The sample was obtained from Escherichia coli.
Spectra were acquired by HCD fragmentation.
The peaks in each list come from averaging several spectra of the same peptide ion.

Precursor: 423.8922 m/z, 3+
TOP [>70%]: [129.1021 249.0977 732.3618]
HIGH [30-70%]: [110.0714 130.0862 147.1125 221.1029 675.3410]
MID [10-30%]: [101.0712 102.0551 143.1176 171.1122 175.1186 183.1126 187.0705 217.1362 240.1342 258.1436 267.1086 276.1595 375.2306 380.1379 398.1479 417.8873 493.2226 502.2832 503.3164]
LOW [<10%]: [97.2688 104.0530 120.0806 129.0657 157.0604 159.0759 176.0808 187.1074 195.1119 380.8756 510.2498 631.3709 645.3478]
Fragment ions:
* 129.10 = y1-H2O
* 249.10 = b2-H2O
* 147.11 = y1
* 110.07 = imm. H
* 130.09 = y1-NH3
* 380.14 = b3-H2O
* 267.11 = b2
* 101.07 = imm. Q
* 276.16 = y2
* 417.89 = p-H2O^3
* 258.14 = y2-H2O
* 398.15 = b3
* 493.22 = b4-H2O
* 102.06 = a1
* 502.28 = y8^2
* 503.32 = y4
* 104.05 = imm. M
* 631.37 = y5
* 380.88 = y9^3
* 510.25 = int(HMLQ)
Possible sequences:
  EHMLQQKVEK	0.99
PTMs: none
Formula: C54H92N16O17S
Theoretical neutral mass: 1268.6547 Da
Explained intensity: 58%
Bond coverage: 7 of 9
Protein match: Protein translocase subunit SecF (secF, P0AG93)
Protein's organism: Escherichia coli